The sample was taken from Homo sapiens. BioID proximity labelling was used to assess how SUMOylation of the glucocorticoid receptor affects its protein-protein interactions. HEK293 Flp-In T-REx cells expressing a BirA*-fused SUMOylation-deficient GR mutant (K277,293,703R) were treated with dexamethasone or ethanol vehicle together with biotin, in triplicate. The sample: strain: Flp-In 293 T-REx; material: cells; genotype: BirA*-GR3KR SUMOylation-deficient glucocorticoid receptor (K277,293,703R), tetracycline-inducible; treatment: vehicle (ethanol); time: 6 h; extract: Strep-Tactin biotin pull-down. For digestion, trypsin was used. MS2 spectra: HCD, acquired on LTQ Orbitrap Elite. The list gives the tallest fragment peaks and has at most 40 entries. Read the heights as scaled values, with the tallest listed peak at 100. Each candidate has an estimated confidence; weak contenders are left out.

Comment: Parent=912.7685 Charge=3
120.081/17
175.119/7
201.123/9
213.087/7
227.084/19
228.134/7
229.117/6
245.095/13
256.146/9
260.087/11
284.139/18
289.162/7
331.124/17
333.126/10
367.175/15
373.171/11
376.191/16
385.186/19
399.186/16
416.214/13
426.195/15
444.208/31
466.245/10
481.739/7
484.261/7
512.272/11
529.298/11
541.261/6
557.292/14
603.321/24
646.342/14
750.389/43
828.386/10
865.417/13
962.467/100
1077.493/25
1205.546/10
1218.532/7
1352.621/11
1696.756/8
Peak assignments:
- 962.467: y10
- 750.389: y8
- 444.208: b5
- 1077.493: y11
- 603.321: y7
- 385.186: internal-PWT
- 284.139: internal-PW
- 120.081: F immonium
- 331.124: b4
- 376.191: y4
- 426.195: b5-H2O
- 367.175: internal-PWT-H2O
- 557.292: b6
- 865.417: y9
- 416.214: a5
- 260.087: internal-SGD
- 529.298: a6
- 373.171: internal-SGDL
- 1352.621: y13
- 1205.546: y12
- 201.123: internal-TV
- 256.146: internal-PW-CO
- 1696.756: y16
- 175.119: y1
- 481.739: y10²⁺
- 213.087: internal-DP
- 228.134: internal-GGL
- 289.162: y3
- 229.117: internal-DL
Proposed sequence: ASGDLIPWTVSEQFQDPDFGGLSGGR (0.99)
Molecular formula: C121H178N32O41; Calculated mass: 2735.2827 Da; Mass error: +0.3 ppm; From protein: RNA cytidine acetyltransferase (NAT10, Q9H0A0); Protein's organism: Homo sapiens; Measured neutral mass: 2735.284 Da; Order taken from the database: A1-D4, P7-V10, S11-Q13, G20-L22